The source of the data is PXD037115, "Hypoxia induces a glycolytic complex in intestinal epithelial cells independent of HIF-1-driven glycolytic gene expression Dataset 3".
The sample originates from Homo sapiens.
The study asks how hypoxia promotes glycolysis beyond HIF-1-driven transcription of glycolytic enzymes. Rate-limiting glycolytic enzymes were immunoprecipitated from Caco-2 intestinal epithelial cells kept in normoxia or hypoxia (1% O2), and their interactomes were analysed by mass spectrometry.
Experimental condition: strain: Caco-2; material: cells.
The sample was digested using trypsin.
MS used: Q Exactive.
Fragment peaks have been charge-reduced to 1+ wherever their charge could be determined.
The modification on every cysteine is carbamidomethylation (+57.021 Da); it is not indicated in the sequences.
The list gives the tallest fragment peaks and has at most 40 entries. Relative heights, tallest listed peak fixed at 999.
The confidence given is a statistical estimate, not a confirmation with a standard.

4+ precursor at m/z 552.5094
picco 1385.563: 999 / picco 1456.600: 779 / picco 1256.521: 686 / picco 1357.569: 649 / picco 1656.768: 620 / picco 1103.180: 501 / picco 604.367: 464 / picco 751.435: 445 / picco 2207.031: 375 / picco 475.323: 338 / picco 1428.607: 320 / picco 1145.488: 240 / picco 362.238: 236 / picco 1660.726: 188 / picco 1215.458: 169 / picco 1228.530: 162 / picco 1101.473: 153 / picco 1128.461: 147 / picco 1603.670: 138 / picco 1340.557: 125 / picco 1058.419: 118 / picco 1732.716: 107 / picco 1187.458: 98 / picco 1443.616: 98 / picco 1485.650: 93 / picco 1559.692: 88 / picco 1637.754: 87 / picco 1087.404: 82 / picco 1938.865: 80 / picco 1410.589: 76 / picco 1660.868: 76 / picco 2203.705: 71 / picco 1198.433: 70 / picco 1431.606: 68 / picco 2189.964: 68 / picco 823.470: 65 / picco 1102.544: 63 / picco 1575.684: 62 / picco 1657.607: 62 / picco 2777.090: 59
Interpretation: GIVDQSQQAYQEAFEISKK and a calcium ion in place of two protons (+37.947 Da), position not fixed by the fragments
Confidence in the match: tentative, 40%
Next best: none
Neutral mass: 2206.008 Da
Peak labels: y3 (362.238) | y4 (475.323) | y5 (604.367) | y6 (751.435) | b10 (1128.461) | a11 (1228.530) | b11 (1256.521) | a12 (1357.569) | b12 (1385.563) | a13 (1428.607) | b13 (1456.600) | a14 (1575.684) | b14 (1603.670) | b15 (1732.716) | p (2207.031)